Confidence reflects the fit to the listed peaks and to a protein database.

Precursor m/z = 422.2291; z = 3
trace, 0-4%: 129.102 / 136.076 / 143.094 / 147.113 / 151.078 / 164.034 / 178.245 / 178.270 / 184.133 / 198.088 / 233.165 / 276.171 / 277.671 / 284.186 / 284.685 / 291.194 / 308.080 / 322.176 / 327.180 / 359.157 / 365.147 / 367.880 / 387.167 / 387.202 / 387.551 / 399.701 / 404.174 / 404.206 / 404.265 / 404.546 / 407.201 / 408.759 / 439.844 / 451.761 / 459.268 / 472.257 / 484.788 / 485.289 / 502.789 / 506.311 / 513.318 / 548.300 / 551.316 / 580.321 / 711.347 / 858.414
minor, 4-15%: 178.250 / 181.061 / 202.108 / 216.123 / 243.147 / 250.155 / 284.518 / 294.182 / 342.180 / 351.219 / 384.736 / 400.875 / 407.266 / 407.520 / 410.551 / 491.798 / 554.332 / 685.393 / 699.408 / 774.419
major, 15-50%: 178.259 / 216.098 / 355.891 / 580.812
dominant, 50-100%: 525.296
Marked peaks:
147.113	y1
294.182	y2
407.266	y3
554.332	y4
277.671	y4 2+
774.419	y6
451.761	y7 2+
525.296	y8 2+
216.098	b2
711.347	b6
858.414	b7
129.102	y1-H2O
276.171	y2-H2O
580.812	y9-NH3 2+
198.088	b2-H2O
136.076	immonium Y
Best hit: SQFKGYFIFK
Confidence in the match: 99%
Alternative assignments: nothing close
Formula: C64H89N13O14
Error: +0.2 ppm
Explained intensity: 44%
Bonds covered: 7 of 9
Protein's organism: Homo sapiens
Neutral mass: 1263.665 Da

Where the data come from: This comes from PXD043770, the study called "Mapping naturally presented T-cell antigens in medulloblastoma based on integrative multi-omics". Species: Homo sapiens. Conditions of this sample: material: brain tumor tissue; clinical group: medulloblastoma; extract: HLA class I immunoprecipitation (W6/32). The samples were not digested with a protease. The peptide ions were fragmented by CID; the mass spectrometer was Orbitrap Fusion Lumos.